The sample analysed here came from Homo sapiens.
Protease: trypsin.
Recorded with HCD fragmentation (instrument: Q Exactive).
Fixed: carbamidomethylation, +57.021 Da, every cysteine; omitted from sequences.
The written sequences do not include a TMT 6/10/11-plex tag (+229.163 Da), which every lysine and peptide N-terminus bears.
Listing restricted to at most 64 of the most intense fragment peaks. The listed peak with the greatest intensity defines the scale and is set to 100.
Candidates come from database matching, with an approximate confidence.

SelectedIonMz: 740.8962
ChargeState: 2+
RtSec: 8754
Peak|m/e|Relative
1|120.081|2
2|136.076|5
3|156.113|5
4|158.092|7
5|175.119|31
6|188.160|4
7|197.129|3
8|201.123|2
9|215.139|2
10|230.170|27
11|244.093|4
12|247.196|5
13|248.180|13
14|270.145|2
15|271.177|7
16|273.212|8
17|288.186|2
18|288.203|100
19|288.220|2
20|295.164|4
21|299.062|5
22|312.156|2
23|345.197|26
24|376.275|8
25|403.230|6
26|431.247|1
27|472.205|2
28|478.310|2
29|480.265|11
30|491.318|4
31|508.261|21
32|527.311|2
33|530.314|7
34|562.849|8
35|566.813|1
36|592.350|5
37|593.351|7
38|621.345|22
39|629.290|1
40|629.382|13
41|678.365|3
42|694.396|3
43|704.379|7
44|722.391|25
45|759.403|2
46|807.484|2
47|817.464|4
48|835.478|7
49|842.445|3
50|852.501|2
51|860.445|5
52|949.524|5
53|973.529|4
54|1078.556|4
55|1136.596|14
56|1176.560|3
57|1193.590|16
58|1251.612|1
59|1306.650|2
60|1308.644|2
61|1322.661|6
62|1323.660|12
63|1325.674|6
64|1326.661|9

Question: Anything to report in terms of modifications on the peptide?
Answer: The answer is no.

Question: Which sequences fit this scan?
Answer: {"DYLTLNEDLR": "99%"}

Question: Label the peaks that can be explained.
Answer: 136.076 imm Y, 158.092 y1-NH3, 175.119 y1, 197.129 internal LT-H2O, 215.139 internal LT, 230.170 cleaved tag, 244.093 internal NE, 271.177 y2-NH3, 288.203 y2, 345.197 b1, 403.230 y3, 472.205 internal LNED, 480.265 a2, 508.261 b2, 593.351 a3, 621.345 b3, 629.290 y5-NH3, 694.396 a4, 704.379 b4-H2O, 722.391 b4, 759.403 y6, 807.484 a5, 817.464 b5-H2O, 835.478 b5, 842.445 y7-H2O, 860.445 y7, 949.524 b6, 973.529 y8, 1078.556 b7, 1136.596 y9, 1176.560 b8-NH3, 1193.590 b8

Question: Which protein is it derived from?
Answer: HLA class I histocompatibility antigen, alpha chain E (HLA-E, P13747), residues 143 to 152.

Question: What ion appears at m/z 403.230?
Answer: m/z 403.230 represents y3, namely the last 3 residues (DLR), charge 1+.